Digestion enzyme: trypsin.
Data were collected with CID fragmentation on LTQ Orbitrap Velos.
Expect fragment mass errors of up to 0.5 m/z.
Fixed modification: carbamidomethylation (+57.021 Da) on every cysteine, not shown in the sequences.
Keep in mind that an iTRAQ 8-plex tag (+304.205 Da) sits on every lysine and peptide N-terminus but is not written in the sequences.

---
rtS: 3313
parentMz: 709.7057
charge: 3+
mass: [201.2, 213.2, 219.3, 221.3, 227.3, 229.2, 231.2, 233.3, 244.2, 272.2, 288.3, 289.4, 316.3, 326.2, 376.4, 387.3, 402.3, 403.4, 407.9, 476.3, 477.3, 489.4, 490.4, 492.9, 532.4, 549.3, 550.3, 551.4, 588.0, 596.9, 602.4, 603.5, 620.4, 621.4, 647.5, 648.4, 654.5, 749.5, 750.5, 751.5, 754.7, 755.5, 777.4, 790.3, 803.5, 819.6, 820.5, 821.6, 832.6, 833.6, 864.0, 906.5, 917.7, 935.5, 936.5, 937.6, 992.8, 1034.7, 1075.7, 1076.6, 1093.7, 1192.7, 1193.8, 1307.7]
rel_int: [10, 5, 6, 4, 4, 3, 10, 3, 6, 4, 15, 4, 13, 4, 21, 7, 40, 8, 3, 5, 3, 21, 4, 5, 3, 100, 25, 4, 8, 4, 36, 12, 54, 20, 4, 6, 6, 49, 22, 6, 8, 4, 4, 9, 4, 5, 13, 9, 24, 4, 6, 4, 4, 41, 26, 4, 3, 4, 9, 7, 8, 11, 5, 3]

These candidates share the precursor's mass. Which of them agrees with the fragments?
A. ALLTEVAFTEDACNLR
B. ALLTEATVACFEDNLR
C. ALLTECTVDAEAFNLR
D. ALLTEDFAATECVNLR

The answer is C.

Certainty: 99%
Ions assigned: y(2)+ = 288.3, b(1)+ = 376.4, y(3)+ = 402.3, y(3)+ 13C = 403.4, b(2)+ = 489.4, b(2)+ 13C = 490.4, y(4)-NH3+ = 532.4, y(4)+ = 549.3, y(4)+ 13C = 550.3, b(8)-H2O++ = 588.0, b(8)++ = 596.9, b(3)+ or y(5)-H2O+ = 602.4, y(5)+ = 620.4, y(5)+ 13C = 621.4, y(11)++ = 648.4, b(9)++ = 654.5, y(6)+ = 749.5, y(6)+ 13C = 750.5, b(12)++ = 790.3, y(7)-NH3+ = 803.5, y(7)+ = 820.5, b(5)+ = 832.6, b(5)+ 13C = 833.6, y(8)+ = 935.5, y(8)+ 13C = 936.5, y(9)+ = 1034.7, b(7)-H2O+ = 1075.7, b(7)-H2O+ 13C = 1076.6, b(7)+ = 1093.7, b(8)+ = 1192.7, b(8)+ 13C = 1193.8, b(9)+ = 1307.7